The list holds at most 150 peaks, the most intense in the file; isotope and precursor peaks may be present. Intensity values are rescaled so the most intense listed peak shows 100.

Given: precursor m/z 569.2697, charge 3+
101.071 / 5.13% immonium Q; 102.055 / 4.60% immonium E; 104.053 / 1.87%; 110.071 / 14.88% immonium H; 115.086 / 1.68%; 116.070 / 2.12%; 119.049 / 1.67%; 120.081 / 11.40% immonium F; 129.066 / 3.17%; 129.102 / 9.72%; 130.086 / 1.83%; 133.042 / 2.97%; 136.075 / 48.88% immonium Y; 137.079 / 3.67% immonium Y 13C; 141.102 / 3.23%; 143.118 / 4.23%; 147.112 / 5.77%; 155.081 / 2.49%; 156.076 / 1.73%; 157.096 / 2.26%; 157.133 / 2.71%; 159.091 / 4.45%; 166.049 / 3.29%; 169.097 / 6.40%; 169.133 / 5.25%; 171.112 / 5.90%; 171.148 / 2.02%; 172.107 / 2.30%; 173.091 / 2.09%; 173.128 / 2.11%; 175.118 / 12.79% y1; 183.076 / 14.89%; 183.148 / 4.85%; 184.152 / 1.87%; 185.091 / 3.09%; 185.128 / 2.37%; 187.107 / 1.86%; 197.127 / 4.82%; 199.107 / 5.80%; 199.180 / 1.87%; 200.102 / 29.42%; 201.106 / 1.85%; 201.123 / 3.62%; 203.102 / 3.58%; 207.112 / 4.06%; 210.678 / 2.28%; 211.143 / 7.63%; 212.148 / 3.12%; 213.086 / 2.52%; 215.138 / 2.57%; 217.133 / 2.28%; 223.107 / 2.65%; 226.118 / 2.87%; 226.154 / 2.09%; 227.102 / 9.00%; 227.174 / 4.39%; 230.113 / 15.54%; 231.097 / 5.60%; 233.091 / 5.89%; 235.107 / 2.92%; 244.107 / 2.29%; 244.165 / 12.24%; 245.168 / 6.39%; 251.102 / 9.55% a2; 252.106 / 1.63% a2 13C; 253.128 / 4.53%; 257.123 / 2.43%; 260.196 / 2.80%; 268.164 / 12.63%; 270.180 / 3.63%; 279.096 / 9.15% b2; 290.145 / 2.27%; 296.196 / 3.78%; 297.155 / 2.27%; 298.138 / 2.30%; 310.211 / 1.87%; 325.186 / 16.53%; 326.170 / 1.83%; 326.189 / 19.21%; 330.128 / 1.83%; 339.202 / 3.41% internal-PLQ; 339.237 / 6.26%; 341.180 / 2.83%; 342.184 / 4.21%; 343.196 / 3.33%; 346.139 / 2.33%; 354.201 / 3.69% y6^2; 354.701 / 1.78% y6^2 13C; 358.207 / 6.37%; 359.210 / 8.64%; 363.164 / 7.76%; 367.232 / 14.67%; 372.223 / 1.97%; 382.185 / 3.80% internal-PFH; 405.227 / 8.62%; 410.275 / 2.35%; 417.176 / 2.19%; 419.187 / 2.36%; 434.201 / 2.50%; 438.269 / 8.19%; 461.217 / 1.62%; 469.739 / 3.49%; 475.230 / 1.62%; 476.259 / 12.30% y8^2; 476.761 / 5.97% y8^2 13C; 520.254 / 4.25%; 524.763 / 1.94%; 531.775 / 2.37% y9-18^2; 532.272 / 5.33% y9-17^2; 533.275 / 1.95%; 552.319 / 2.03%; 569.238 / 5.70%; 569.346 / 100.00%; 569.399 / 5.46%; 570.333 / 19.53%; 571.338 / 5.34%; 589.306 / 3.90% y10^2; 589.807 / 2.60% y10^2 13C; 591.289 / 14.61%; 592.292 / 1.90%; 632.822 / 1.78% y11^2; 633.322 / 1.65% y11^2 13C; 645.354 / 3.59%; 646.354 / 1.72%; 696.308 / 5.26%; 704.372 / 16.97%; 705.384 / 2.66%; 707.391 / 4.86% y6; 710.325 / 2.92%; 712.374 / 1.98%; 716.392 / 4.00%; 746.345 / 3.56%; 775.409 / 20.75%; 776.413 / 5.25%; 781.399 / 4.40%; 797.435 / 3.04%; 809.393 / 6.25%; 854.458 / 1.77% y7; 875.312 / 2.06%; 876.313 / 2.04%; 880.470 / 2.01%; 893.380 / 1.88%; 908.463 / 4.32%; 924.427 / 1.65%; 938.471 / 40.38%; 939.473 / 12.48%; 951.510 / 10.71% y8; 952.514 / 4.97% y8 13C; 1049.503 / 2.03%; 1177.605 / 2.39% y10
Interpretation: YDYSPEPFHPLQGR
ID confidence: tentative
Alternative assignments: -
Measured neutral mass: 1704.787 Da

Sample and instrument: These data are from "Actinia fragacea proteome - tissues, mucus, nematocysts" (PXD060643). The biological source of the sample is Actinia fragacea. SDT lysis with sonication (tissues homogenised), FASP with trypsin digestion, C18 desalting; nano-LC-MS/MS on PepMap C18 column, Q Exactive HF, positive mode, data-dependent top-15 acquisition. Experimental condition: extract: SDT buffer protein extract, trypsin digest. Digestion protease: trypsin. The fragmentation method was HCD, and the measurements were made on Q Exactive HF.